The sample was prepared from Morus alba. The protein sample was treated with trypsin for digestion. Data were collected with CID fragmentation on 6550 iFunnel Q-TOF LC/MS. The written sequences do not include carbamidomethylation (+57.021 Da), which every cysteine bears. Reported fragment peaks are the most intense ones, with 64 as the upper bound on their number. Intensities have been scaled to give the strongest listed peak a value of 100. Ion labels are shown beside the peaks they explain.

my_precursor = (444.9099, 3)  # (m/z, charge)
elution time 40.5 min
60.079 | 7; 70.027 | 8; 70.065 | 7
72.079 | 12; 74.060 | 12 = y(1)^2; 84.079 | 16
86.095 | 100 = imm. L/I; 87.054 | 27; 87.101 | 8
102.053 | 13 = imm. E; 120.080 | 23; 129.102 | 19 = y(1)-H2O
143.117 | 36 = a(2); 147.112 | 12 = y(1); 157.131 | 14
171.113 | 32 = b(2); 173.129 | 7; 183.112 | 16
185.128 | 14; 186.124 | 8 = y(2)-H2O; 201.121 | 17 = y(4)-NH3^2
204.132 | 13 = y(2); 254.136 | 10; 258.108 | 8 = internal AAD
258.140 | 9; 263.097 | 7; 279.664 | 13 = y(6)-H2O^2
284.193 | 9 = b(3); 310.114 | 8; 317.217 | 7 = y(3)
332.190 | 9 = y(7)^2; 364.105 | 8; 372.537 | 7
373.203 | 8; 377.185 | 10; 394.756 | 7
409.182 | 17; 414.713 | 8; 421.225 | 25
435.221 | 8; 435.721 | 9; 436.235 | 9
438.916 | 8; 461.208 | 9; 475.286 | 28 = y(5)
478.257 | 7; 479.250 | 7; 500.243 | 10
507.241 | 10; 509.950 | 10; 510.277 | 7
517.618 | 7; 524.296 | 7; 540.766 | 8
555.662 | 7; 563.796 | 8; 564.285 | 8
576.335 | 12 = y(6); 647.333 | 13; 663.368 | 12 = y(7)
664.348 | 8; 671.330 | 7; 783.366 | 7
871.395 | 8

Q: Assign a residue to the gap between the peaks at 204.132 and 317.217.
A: gap=113.085; residue=leucine or isoleucine (L/I); residue mass=113.084

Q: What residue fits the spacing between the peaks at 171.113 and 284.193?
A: Between the peaks lies a gap of 113.080, matching leucine or isoleucine (L/I), for which the residue mass is 113.084.

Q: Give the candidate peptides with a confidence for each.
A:
1. GILAADESTGTIGK, fairly confident